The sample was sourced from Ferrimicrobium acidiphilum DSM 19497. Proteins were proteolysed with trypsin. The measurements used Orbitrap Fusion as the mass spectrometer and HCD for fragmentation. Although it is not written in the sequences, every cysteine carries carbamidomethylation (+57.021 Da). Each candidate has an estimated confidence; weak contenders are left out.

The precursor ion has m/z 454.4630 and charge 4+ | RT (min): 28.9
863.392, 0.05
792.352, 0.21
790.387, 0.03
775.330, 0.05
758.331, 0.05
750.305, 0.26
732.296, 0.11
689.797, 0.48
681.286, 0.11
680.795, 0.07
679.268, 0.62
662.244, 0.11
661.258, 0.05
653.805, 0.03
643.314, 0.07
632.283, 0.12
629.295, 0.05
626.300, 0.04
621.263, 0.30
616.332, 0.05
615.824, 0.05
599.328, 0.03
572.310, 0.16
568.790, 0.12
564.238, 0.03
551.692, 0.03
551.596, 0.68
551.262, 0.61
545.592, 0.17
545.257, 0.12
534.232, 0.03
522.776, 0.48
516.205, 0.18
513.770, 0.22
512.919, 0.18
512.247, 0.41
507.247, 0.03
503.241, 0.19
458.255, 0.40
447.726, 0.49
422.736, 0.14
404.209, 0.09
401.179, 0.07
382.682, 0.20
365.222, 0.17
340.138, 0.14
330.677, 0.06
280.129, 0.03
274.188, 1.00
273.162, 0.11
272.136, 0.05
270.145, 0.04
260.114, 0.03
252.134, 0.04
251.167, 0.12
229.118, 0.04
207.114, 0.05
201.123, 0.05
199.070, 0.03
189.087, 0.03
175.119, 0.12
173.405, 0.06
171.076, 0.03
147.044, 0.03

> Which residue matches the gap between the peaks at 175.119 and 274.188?
Observed difference: 99.069. Matching residue: valine (V). Residue mass: 99.068.

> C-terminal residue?
Residue: arginine (R).

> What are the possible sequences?
- YDREDLESFDRN(+0.98)VR, probability 99%

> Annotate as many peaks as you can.
274.188 y2 | 551.596 y13(3+) iso1 | 679.268 b5 | 551.262 y13(3+) | 447.726 y7(2+) | 512.247 y8(2+) | 792.352 b6 | 503.241 y8-H2O(2+) | 516.205 DRED internal | 512.919 y12(3+) | 340.138 b5(2+) | 175.119 y1 | 568.790 y9(2+) | 662.244 b5-NH3 | 273.162 y4(2+) | 404.209 y6(2+) | 643.314 y5-NH3 | 401.179 DRE internal | 330.677 y5(2+) | 661.258 b5-H2O | 201.123 DL-CO internal | 775.330 b6-NH3 | 272.136 DR internal | 229.118 DL internal | 626.300 y10(2+) | 564.238 b4 | 790.387 y6-NH3 | 534.232 FDRN(+0.98) internal

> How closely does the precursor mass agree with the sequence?
The calculated value is m/z 454.4631, and the resulting error is -0.1 ppm.

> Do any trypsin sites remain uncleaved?
No cut occurred after R3 and R11, so the count is 2.

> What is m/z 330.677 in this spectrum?
m/z 330.677 is due to y5(2+), that is, the last 5 residues (DRNVR), charge 2+.